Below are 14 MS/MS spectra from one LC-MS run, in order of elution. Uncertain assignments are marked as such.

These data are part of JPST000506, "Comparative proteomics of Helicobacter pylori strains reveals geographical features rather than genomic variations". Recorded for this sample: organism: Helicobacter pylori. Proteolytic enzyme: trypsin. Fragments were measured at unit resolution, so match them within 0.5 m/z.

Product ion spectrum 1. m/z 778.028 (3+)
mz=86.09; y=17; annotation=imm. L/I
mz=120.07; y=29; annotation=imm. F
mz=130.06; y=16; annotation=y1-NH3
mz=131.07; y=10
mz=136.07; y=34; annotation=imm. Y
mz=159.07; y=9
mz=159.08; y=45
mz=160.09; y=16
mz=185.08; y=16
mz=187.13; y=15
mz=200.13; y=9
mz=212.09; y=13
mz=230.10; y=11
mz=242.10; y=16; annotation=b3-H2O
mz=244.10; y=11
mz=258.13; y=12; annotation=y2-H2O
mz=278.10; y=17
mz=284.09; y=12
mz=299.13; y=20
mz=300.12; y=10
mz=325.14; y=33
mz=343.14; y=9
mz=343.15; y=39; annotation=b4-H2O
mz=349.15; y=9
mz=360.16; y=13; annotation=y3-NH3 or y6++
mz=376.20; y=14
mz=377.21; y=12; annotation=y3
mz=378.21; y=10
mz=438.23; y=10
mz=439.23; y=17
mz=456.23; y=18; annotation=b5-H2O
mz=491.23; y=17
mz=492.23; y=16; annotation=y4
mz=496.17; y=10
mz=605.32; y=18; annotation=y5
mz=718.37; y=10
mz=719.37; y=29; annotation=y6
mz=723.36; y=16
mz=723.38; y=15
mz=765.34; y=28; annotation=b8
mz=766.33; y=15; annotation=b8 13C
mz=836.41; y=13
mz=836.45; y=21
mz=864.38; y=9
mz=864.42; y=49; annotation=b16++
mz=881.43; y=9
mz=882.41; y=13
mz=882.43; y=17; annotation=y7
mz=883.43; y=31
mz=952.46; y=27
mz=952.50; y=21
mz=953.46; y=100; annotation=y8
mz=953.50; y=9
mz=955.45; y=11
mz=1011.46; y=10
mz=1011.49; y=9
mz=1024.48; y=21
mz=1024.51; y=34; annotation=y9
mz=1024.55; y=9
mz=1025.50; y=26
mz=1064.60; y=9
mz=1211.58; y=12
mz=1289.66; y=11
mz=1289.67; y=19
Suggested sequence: SATTLFGSGWNWAAYNLDTQ(deam)K - 65%; or SATTLFGSGWNWAAYN(deam)LDTQK - 10%; or SATTLFGSGWNWAAYNLDTQK picked at isotope +1 - 10%; or none of these - 15%
Protein: Superoxide dismutase [Fe] (sodB, P43312)

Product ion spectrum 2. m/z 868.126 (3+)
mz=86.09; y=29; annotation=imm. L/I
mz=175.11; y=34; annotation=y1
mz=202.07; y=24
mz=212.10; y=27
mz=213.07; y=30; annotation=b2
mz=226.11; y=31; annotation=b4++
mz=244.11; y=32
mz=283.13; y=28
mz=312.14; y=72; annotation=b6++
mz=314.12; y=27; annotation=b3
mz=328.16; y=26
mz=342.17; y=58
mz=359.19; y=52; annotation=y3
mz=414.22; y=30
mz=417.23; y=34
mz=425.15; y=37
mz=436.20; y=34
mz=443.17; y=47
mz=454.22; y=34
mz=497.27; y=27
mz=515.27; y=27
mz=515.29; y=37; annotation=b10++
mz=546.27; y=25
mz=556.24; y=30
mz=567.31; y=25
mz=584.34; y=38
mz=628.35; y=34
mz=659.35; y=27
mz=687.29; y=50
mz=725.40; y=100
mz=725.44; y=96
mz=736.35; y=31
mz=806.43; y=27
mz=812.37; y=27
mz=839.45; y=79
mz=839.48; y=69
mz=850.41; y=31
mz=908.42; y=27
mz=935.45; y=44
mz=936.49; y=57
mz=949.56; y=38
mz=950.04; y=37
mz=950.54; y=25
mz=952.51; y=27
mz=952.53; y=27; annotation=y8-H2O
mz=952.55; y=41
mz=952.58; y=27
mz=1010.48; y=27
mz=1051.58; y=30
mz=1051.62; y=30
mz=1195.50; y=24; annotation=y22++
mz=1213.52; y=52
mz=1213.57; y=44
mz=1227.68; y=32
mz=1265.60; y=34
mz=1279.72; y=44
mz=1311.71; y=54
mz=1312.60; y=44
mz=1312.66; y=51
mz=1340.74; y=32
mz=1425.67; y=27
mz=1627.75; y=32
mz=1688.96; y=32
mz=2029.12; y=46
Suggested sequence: DPTHATSYGVFAASLNIELKKALR - 55%; or none of these - 45%

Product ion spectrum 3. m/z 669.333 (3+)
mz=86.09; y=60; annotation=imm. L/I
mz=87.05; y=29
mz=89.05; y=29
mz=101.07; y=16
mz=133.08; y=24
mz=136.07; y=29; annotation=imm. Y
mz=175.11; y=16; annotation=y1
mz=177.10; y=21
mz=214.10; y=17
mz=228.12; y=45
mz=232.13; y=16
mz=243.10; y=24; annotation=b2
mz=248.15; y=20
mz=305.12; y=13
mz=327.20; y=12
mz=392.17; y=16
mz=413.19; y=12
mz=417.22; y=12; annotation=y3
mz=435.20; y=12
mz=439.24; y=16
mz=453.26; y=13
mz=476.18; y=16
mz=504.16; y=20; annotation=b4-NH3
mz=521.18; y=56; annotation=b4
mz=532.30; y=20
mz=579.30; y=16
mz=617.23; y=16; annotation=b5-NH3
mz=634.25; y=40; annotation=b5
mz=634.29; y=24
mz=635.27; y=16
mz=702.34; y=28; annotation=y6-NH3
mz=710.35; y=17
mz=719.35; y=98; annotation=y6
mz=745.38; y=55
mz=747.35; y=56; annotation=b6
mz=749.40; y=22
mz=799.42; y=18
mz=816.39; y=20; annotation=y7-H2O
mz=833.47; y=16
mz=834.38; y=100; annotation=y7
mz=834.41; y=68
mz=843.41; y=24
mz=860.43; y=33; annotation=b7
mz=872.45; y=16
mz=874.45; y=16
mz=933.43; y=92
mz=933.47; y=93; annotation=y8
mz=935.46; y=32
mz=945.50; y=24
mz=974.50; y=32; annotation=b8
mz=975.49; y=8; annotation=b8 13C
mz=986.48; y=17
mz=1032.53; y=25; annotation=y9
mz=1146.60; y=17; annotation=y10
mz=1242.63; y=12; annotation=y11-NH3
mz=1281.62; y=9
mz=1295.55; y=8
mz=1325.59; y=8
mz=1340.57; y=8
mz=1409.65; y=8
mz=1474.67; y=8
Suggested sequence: (cam)-GQYDLILNVVDSTNLER - 70%; or none of these - 30%

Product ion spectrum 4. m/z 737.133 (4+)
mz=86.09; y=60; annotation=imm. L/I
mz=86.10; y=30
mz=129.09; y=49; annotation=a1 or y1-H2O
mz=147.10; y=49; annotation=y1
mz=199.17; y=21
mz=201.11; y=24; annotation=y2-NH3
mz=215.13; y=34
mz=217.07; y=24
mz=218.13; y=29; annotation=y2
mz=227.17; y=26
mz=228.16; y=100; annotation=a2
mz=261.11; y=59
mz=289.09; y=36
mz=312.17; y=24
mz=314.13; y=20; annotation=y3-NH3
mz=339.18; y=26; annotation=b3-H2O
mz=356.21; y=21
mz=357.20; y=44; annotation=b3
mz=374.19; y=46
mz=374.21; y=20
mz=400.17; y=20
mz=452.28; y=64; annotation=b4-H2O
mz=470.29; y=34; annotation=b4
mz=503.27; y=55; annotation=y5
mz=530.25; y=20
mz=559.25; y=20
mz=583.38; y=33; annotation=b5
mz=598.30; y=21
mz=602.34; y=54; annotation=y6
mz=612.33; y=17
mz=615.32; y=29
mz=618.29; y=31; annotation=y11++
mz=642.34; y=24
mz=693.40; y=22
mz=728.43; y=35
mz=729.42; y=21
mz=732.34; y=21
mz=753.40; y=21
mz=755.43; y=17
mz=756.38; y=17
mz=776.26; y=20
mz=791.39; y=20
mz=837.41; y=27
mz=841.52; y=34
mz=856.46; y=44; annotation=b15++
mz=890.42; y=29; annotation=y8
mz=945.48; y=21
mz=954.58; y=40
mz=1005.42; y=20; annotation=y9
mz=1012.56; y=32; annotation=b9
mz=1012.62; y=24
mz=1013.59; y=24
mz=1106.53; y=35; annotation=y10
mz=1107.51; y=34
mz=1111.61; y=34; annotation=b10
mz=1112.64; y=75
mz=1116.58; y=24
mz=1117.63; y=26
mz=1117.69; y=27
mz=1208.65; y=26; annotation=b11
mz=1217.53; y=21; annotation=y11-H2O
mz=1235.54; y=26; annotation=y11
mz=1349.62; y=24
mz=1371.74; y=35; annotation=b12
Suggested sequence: (cam)-VVTLIGKDEVPYLILETDC(cam)QVGDIAK - 70%; or none of these - 30%

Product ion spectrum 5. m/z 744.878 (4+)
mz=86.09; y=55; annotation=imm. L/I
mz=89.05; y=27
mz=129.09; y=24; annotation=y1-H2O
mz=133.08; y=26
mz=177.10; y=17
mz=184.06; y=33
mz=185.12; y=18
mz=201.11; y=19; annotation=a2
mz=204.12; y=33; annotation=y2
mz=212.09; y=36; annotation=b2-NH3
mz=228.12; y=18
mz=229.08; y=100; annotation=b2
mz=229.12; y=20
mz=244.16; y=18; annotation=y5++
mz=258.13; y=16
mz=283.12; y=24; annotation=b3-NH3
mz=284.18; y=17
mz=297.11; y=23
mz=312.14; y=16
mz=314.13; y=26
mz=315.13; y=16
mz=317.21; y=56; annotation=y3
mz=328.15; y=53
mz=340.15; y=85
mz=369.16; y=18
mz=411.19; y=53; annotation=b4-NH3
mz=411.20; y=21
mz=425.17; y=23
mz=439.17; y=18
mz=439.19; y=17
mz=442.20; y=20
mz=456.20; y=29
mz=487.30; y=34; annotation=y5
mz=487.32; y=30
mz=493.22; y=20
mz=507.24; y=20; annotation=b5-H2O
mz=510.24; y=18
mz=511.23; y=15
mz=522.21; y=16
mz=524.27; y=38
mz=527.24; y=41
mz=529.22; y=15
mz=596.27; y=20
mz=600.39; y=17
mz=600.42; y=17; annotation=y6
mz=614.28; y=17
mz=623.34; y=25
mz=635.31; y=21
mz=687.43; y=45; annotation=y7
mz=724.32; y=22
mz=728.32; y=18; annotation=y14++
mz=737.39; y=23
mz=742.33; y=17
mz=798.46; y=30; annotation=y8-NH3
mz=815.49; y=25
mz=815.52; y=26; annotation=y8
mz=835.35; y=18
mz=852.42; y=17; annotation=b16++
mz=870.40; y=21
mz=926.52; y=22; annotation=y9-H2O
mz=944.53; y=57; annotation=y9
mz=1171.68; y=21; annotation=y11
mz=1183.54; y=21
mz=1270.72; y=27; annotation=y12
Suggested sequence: NNAQPSQQNGQSHQALVNLEQSLGILGK picked at isotope +3 - 70%; or NNAQPSQQN(deam)GQSHQALVNLEQSLGILGK picked at isotope +2 - 10%; or none of these - 20%
Protein: Hop family outer membrane protein HopF (hopF, A0ABD7CBK3)

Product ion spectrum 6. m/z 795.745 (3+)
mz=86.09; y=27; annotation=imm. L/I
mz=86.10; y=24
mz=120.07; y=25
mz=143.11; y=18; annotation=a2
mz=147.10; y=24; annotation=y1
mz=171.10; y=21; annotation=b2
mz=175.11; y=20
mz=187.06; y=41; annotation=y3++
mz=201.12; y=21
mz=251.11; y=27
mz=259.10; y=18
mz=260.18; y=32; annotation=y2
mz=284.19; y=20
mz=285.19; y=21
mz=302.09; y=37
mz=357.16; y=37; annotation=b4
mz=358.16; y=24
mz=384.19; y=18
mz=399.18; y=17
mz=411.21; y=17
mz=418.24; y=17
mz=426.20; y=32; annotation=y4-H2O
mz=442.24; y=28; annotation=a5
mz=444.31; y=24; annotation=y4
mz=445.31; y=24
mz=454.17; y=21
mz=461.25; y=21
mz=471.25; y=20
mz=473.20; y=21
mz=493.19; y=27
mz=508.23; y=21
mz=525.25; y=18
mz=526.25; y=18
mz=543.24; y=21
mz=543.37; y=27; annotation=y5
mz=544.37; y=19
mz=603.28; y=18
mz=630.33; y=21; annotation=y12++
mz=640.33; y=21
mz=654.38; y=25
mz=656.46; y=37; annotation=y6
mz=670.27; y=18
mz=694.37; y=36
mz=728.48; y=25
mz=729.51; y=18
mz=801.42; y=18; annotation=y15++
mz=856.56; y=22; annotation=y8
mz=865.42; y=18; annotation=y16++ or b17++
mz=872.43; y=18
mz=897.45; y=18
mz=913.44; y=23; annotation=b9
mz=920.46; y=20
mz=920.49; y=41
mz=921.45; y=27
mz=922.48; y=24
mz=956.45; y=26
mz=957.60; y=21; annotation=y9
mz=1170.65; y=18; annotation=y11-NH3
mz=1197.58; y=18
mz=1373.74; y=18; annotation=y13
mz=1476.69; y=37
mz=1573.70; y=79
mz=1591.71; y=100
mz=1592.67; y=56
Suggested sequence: GLGEISVEQVDADDTQ(deam)ALVALIK - 60%; or GLGEISVEQVDADDTQALVALIK picked at isotope +1 - 15%; or none of these - 25%

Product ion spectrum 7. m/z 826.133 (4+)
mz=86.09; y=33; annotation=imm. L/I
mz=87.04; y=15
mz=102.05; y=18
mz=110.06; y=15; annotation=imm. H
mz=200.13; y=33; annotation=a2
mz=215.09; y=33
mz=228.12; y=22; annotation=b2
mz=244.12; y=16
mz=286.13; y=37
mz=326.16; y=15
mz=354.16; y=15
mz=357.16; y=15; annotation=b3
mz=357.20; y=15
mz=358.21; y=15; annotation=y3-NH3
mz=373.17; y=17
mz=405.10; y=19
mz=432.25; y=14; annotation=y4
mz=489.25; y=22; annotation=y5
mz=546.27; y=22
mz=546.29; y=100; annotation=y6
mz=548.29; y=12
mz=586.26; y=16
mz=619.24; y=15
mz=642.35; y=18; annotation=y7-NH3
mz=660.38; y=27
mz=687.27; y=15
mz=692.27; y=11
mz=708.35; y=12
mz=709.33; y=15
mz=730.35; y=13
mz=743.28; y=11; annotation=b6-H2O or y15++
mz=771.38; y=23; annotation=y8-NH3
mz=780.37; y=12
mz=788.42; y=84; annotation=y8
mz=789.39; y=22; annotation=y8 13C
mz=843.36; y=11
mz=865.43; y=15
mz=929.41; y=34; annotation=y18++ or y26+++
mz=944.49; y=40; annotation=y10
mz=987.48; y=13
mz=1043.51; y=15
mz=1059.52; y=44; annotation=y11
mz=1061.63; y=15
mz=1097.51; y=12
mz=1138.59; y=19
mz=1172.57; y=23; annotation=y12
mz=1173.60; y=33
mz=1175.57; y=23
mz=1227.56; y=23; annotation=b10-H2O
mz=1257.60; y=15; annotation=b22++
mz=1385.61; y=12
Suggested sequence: NIEC(cam)EDIEEIEAHAYDVVLN(deam)GVELGGGSIR - 85%; or none of these - 15%
Elemental formula: C140H221N37O53S
Calculated mass: 3300.5456 Da
Bond coverage: 9 of 29
Protein: Aspartate--tRNA(Asp/Asn) ligase (aspS, Q9ZLL9)

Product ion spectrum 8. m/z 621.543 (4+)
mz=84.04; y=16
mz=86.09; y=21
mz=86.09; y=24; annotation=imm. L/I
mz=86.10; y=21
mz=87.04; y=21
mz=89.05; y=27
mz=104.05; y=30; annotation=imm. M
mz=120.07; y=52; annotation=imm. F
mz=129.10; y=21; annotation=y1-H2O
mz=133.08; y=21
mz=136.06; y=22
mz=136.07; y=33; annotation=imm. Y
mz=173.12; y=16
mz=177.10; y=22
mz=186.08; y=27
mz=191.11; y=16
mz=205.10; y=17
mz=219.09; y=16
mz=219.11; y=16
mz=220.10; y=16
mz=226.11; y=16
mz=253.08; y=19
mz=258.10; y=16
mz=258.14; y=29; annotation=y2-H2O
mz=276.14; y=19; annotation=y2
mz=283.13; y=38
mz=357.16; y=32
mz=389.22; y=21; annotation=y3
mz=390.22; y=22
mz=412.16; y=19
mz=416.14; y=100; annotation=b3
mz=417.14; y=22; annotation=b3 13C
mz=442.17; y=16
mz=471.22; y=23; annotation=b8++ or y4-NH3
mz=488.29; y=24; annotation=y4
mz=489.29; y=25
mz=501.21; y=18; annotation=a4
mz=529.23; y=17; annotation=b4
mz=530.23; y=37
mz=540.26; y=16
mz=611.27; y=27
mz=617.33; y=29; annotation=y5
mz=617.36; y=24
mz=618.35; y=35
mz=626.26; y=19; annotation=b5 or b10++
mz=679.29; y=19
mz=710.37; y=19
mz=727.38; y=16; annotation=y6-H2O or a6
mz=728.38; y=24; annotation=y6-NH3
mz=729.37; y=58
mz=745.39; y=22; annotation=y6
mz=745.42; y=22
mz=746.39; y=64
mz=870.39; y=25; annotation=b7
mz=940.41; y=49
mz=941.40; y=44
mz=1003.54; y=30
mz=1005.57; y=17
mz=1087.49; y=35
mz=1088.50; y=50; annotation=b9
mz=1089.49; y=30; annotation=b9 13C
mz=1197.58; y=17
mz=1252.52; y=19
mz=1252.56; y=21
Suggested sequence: YDHIPEN(deam)AFYMVGSIQEVLEK - 50%; or YDHIPENAFYMVGSIQ(deam)EVLEK - 15%; or YDHIPENAFYMVGSIQEVLEK picked at isotope +1 - 5%; or none of these - 30%

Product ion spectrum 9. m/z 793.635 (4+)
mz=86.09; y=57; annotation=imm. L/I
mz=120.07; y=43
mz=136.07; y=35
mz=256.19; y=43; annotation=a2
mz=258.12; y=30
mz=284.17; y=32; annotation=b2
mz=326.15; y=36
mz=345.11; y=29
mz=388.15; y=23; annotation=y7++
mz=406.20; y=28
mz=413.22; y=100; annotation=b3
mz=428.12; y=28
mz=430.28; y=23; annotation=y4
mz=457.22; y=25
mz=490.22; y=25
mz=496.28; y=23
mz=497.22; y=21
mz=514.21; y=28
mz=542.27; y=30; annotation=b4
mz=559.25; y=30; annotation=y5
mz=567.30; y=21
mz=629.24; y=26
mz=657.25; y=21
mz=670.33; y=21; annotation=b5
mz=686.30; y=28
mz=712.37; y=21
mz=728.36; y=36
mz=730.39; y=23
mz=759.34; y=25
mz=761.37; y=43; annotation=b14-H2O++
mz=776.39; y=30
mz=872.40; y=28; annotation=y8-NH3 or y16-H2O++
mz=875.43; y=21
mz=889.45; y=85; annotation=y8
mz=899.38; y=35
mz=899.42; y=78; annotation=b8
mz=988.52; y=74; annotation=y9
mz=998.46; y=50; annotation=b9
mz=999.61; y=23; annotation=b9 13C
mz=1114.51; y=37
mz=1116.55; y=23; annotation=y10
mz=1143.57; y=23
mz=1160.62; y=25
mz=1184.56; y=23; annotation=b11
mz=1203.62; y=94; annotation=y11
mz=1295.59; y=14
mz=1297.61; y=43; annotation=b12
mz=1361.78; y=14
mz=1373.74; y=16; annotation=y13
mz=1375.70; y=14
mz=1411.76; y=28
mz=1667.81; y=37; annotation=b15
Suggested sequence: (cam)-LLEEQGGDVDALIEQMGLSQVNDTEAIVK - 70%; or none of these - 30%

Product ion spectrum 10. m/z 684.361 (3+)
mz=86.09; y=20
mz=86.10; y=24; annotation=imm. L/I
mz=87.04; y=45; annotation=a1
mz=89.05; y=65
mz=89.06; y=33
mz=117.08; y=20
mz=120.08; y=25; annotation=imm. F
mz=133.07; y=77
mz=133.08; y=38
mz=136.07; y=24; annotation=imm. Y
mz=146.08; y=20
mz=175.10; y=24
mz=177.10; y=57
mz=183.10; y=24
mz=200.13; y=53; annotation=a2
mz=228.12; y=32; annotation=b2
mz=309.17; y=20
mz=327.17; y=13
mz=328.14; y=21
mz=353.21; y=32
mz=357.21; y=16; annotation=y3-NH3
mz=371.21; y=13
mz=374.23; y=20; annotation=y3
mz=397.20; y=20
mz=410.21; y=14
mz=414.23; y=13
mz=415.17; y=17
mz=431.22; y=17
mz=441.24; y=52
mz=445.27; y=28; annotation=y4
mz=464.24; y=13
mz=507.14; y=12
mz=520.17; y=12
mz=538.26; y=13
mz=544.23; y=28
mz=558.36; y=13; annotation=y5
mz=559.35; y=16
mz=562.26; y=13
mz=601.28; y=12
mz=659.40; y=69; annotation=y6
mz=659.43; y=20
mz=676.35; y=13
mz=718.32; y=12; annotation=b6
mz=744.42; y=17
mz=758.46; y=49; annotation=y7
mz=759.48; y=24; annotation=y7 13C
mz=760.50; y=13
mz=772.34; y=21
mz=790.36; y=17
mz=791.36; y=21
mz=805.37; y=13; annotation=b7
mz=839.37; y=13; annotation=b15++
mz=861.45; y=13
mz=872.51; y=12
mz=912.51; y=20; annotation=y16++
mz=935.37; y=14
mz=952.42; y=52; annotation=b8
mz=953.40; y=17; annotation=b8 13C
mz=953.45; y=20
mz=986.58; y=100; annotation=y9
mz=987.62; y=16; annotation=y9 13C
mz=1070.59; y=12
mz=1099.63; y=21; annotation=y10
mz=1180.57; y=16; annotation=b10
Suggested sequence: (cam)-GIYPTESFIDIVTLAQVK - 55%; or GIYPTE(cam)SFIDIVTLAQVK - 15%; or none of these - 30%

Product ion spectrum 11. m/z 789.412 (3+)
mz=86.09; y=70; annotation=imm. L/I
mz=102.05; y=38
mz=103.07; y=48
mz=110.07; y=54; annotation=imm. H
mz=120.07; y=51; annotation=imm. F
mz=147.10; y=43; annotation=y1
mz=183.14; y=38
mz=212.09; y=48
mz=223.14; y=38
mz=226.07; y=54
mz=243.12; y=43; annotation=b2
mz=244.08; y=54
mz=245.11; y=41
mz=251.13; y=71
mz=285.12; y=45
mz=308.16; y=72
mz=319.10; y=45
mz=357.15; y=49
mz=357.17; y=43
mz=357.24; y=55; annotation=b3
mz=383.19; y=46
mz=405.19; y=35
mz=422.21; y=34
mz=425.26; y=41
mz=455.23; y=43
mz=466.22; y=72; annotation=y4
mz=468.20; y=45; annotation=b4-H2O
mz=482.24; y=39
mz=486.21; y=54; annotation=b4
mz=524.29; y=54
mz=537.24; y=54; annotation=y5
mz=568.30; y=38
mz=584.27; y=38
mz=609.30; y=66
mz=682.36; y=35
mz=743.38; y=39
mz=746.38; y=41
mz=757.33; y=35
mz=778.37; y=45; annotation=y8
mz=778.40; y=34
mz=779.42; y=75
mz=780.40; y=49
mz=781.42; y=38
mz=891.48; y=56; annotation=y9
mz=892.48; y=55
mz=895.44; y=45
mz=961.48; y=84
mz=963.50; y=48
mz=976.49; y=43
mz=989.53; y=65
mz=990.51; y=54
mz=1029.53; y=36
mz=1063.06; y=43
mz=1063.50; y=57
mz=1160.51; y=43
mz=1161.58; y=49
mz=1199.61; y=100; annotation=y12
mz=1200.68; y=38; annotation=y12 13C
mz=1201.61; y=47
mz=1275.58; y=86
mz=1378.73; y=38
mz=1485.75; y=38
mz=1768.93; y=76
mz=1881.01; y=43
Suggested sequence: LENEILGLHFPNPLGLAAGFDK picked at isotope +1 - 75%; or LENEILGLHFPN(deam)PLGLAAGFDK - 5%; or none of these - 20%

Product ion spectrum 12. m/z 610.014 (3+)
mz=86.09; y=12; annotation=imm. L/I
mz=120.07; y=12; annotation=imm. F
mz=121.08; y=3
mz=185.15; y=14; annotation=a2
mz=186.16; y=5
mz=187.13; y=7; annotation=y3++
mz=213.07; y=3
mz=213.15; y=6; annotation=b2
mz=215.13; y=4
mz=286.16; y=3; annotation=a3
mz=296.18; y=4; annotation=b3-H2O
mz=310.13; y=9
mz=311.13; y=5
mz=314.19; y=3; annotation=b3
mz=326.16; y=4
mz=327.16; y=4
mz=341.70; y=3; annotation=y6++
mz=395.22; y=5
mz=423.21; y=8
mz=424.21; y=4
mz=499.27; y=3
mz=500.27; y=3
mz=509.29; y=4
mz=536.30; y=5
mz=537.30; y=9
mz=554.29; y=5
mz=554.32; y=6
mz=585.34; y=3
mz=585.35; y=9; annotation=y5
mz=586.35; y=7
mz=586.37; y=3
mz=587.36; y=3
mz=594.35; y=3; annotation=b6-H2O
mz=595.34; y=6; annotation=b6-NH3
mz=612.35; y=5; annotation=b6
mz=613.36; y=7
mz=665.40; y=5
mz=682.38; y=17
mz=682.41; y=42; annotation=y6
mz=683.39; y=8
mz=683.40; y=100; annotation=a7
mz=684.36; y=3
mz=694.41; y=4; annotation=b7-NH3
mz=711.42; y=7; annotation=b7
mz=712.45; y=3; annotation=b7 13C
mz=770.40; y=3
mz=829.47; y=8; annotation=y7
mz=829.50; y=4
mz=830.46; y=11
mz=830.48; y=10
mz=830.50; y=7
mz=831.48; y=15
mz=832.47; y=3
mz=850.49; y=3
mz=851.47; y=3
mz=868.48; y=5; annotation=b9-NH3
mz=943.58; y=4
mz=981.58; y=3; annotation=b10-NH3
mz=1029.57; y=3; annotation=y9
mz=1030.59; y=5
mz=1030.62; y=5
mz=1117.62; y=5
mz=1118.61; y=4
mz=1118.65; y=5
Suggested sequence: VITLANVSSLFPPDLIK picked at isotope +1 - 25%; or VITLAN(deam)VSSLFPPDLIK - 10%; or none of these - 65%

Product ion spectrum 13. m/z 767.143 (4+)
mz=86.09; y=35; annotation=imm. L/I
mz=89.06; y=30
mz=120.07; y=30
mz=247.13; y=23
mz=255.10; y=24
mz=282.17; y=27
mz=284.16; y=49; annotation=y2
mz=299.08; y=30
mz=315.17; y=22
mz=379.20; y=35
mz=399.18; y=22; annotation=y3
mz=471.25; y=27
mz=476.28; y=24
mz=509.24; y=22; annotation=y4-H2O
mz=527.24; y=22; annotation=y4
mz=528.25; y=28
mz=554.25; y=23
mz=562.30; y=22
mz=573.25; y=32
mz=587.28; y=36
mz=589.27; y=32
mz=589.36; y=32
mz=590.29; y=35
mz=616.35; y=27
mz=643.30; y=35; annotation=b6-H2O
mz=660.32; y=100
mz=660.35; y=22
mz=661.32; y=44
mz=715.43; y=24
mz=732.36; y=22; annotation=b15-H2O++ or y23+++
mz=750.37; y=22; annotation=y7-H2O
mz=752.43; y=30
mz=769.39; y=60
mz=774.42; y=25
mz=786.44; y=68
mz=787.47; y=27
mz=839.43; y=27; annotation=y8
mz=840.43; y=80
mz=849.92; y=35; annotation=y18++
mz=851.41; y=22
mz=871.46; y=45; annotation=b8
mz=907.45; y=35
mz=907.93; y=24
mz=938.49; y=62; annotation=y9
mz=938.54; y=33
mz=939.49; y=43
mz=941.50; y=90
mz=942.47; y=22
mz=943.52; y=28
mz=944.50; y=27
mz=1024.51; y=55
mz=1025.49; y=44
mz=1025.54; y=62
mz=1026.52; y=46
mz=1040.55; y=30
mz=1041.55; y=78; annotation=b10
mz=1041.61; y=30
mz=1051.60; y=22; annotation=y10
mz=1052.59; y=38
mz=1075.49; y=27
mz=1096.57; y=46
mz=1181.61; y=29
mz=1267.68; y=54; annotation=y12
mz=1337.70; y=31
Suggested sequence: APYTDLPIAVLVNGGSASASEIVAGALQDHK picked at isotope +1 - 40%; or APYTDLPIAVLVNGGSASASEIVAGALQ(deam)DHK - 30%; or APYTDLPIAVLVN(deam)GGSASASEIVAGALQDHK - 15%; or none of these - 15%
Protein: Peptidase S41 (AA973_06135, A0A1A9HCS9)

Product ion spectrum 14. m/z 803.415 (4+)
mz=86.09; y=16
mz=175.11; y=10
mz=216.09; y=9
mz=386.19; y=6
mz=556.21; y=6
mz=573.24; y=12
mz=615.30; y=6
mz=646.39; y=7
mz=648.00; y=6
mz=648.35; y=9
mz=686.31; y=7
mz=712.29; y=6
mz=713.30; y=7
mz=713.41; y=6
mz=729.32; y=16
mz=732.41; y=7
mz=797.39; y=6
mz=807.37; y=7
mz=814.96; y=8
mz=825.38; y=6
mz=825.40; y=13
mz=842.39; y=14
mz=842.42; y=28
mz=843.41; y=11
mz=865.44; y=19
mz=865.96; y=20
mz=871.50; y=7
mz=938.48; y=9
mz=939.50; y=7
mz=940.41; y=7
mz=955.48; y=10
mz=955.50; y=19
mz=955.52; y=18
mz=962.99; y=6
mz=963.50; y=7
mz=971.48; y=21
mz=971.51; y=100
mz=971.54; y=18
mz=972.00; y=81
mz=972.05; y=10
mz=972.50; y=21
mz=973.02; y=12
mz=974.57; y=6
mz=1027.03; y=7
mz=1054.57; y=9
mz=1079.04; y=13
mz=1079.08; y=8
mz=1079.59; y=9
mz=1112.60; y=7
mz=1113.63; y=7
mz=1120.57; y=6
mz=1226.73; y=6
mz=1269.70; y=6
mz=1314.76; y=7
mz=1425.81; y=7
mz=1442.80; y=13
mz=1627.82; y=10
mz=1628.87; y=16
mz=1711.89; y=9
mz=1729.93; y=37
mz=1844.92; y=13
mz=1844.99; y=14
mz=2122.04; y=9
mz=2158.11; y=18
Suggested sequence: no reliable match